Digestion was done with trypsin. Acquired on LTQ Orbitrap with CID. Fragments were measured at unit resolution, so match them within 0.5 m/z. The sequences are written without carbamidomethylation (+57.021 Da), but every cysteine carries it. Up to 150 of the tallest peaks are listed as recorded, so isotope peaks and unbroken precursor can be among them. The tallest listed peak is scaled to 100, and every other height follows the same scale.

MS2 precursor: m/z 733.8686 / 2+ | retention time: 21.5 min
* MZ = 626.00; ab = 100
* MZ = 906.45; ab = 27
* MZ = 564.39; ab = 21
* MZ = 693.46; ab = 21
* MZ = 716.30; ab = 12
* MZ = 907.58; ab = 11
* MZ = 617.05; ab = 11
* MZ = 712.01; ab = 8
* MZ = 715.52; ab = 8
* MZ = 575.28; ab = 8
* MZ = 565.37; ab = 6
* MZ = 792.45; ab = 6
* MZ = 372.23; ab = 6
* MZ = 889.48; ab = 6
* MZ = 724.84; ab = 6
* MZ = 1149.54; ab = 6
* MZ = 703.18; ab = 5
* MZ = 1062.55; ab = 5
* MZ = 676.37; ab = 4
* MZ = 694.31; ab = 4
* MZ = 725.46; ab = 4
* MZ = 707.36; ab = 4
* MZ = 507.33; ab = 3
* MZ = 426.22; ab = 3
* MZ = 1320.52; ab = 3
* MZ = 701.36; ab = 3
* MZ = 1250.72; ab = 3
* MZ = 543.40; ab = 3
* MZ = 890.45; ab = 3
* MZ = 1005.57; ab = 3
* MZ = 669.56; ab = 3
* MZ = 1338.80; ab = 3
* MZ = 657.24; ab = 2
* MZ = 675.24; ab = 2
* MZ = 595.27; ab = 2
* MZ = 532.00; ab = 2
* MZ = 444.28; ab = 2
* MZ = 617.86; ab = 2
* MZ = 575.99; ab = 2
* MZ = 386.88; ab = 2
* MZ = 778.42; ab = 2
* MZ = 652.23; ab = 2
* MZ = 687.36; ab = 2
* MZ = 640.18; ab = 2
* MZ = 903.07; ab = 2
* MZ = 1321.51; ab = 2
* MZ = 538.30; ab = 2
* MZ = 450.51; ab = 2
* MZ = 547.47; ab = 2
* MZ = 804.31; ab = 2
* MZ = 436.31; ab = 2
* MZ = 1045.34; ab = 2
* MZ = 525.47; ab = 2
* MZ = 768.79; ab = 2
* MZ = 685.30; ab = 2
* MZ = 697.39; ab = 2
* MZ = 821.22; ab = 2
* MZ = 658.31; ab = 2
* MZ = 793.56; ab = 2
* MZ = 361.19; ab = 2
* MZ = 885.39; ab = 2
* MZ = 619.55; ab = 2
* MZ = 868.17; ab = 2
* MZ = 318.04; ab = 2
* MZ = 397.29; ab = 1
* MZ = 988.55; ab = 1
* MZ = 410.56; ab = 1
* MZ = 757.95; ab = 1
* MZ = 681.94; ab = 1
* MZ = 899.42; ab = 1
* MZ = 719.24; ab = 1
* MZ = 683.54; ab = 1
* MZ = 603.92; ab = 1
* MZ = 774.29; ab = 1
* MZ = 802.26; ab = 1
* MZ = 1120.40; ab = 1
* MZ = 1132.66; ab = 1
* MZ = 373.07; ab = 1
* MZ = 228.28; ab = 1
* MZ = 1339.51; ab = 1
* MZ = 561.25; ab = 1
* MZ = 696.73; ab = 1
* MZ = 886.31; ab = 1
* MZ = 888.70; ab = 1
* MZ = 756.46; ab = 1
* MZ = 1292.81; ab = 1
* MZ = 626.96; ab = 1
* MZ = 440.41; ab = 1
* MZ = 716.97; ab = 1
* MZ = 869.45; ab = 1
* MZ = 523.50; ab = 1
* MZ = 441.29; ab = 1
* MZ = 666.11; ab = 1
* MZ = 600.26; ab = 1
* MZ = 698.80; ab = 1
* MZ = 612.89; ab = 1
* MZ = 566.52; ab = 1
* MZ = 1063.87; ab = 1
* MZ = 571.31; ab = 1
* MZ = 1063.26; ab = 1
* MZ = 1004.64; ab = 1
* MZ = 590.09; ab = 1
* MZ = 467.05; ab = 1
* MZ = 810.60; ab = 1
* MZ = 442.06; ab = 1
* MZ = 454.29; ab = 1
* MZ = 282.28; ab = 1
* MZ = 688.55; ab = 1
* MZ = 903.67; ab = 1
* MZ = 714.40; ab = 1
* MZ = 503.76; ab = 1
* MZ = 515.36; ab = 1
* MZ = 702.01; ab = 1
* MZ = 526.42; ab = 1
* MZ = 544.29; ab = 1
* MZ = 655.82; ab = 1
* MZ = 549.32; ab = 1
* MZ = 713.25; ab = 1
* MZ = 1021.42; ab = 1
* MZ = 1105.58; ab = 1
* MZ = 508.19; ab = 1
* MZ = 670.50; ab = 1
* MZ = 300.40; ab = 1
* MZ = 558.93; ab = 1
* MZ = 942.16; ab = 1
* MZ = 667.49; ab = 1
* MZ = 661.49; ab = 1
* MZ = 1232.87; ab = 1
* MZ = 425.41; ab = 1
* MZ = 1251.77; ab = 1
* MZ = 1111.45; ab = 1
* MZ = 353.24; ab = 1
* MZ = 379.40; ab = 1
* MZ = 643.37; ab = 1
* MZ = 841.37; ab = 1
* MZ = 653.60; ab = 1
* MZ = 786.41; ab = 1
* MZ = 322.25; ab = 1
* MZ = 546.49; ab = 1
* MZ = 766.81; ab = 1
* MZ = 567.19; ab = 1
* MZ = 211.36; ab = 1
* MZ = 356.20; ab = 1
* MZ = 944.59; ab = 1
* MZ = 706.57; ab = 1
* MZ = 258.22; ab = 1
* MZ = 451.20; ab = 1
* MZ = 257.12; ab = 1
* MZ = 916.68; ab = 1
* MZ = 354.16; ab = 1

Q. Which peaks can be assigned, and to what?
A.
507.33 → y4
564.39 → y5
693.46 → y6
792.45 → y7
906.45 → y8
1005.57 → y9
1062.55 → y10
532.00 → y10 2+
1149.54 → y11
575.28 → y11 2+
1250.72 → y12
626.00 → y12 2+
675.24 → b7
1320.52 → b13
676.37 → y6-NH3
889.48 → y8-NH3
617.05 → y12-H2O 2+
444.28 → b5-H2O
657.24 → b7-H2O
724.84 → parent-H2O 2+
508.19 → y4 13C
565.37 → y5 13C
694.31 → y6 13C
793.56 → y7 13C
890.45 → y8-NH3 13C
907.58 → y8 13C
1251.77 → y12 13C
1321.51 → b13 13C

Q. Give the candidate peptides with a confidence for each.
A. TDTSGVNVEGGFRK (confidence 99%)

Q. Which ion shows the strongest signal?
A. m/z 626.00, ion y12 2+, the last 12 residues (TSGVNVEGGFRK), charge 2+.

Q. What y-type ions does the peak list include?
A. y4, y5, y6, y7, y8, y9, y10, y11 and y12.